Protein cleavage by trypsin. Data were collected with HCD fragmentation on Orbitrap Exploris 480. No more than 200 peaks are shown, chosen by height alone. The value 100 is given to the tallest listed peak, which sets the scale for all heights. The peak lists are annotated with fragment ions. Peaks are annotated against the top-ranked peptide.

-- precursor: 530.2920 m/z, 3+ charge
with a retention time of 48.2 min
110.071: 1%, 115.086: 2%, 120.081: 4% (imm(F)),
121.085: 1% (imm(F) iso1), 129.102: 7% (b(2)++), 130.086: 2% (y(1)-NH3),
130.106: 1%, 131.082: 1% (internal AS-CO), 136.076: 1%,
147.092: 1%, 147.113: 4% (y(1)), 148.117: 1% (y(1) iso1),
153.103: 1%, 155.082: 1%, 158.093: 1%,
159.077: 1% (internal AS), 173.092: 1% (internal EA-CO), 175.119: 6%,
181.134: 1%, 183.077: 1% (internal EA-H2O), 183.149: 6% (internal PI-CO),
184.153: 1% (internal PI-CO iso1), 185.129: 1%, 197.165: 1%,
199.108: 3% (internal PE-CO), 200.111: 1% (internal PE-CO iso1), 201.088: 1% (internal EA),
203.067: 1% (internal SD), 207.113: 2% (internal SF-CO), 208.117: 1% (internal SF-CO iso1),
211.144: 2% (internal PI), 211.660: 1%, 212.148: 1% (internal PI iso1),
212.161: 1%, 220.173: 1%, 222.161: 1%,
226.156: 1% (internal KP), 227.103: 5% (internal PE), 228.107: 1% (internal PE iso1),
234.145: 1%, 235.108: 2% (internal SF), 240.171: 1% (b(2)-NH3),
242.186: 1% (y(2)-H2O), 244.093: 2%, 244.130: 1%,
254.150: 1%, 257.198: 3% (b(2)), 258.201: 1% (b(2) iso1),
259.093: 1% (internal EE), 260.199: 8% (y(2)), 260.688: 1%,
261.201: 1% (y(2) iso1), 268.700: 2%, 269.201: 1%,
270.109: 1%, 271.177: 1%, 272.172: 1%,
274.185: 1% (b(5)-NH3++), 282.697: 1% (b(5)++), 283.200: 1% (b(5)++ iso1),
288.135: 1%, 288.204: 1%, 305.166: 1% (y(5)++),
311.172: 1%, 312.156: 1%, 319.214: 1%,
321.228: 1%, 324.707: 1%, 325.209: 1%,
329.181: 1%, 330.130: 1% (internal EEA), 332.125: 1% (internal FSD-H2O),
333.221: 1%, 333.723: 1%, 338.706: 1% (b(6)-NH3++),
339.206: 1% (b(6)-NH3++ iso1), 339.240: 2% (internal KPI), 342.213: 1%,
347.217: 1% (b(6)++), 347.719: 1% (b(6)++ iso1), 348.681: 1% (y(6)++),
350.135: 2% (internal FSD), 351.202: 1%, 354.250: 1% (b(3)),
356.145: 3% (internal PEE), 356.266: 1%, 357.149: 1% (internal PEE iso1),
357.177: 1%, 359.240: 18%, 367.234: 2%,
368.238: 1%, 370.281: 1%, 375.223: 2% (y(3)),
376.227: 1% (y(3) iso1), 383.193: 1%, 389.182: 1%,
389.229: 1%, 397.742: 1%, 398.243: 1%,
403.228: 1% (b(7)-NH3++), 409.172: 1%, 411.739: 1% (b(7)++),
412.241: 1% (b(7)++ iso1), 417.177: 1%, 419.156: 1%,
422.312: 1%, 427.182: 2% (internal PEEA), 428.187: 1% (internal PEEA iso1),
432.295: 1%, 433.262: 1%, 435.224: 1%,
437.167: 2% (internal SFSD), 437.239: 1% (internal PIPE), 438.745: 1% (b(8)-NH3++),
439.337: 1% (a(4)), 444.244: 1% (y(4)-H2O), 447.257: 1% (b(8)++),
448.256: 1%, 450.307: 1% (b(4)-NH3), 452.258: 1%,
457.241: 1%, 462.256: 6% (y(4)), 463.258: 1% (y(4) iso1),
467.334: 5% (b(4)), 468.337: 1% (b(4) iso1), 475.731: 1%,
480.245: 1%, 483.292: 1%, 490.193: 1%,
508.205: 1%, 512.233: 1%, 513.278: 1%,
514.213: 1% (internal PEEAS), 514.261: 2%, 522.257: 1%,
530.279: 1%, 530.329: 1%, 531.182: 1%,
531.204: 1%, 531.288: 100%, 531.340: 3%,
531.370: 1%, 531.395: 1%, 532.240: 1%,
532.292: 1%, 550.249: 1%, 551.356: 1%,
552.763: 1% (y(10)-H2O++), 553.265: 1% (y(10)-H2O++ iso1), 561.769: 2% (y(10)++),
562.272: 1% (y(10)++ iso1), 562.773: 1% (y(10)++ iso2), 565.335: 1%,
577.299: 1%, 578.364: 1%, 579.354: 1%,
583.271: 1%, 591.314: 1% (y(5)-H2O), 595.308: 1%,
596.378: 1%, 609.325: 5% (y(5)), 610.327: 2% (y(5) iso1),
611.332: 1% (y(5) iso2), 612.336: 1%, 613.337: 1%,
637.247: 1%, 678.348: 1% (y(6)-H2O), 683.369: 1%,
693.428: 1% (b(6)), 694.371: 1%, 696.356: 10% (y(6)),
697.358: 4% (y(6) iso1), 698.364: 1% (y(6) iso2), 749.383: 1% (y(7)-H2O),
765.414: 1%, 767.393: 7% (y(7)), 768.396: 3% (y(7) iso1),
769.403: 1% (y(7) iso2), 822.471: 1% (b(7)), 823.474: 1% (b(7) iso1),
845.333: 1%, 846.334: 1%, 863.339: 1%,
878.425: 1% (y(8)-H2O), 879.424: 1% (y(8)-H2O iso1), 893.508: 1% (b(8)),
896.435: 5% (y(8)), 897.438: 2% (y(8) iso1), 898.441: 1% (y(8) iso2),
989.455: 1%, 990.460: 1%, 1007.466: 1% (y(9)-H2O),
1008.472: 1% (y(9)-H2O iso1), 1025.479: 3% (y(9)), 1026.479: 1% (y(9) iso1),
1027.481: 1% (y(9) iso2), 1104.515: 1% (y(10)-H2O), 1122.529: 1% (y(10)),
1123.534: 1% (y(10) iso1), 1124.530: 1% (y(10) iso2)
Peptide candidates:
1) KKPIPEEASFSDLK (prob. 99%)
Mods: none
Chemical formula: C72H117N17O23
Intensity explained: 45%
Bonds covered: 12 of 13
Observed mass: 1587.854 Da
Stretches of unproven order: none